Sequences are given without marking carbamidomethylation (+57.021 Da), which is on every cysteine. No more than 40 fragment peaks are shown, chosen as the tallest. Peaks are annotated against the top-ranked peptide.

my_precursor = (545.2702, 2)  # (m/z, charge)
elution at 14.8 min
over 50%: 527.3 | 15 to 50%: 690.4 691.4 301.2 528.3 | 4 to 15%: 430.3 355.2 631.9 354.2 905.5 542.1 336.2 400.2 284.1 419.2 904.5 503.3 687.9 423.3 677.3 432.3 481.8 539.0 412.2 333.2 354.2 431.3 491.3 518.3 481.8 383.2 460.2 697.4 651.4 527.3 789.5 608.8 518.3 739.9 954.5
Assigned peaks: 333.2 y2 +WK, 430.3 y3 +P, 527.3 y4 +P, 690.4 y5 +Y, 789.5 y6 +V, 904.5 y7 +D, 301.2 b3 +AND, 400.2 b4 +V, 412.2 y3-H2O, 284.1 b3-NH3, 383.2 b4-NH3, 528.3 y4 M+1
Best match: ANDVYPPWK
How sure: very high, 99%
Next best: none in contention
Modifications: none
Matched intensity: 52%
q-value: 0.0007
Taxon: Saccharomyces cerevisiae
Termini: one end was not made by the enzyme
Stretches of unproven order: A1-N2, W8-K9

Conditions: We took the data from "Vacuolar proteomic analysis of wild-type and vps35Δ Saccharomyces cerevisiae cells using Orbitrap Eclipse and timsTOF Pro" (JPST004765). Sample from Saccharomyces cerevisiae. Protease for the digest: trypsin. Fragments were measured at unit resolution, so match them within 0.5 m/z.